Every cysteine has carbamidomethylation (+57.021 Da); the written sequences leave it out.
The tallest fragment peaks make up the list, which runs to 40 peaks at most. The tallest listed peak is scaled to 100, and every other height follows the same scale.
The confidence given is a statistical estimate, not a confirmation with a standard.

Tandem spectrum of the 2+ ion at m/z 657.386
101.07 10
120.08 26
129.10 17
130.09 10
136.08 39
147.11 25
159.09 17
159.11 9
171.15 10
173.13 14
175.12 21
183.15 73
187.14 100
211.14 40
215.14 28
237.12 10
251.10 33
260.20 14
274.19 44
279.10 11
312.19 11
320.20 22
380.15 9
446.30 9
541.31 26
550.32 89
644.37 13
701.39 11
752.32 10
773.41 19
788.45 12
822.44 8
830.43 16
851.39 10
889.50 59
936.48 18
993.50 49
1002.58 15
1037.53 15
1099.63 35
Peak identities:
ion	m/z
y1+	147.11
y2+	260.20
y4+	446.30
y7+	788.45
y8+	889.50
y9+	1002.58
y10+	1099.63
y10++	550.32
b2+	215.14
b3+	312.19
y1-H2O+	129.10
y1-NH3+	130.09
y10-H2O++	541.31
a2+	187.14
internal LP-CO	183.15
internal LP	211.14
imm. Q	101.07
Best candidate: TLPLTDQVSVIK [99%]
Modified residues: none | Elemental formula: C59H104N14O19 | Share of listed intensity explained: 57% | Cleavages seen: 7 of 11 | Source protein: Splicing factor 3A subunit 1 (SF3A1, Q15459) | Species: Homo sapiens | Observed mass: 1312.757 Da | Residues the ladder does not order: T1-L2, D6-V8, S9-V10

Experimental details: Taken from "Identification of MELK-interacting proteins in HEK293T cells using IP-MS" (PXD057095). The sample under study is from Homo sapiens. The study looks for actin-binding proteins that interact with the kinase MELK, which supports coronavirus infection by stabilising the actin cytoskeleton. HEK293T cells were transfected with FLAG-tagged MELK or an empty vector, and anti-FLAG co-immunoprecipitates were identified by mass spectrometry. Sample details: strain: HEK293T; material: cell lysate; extract: anti-FLAG immunoprecipitate, 3×FLAG peptide eluate; time: 48 h after transfection. Digestion protease: trypsin. Note that the data were acquired on Q Exactive HF with HCD fragmentation.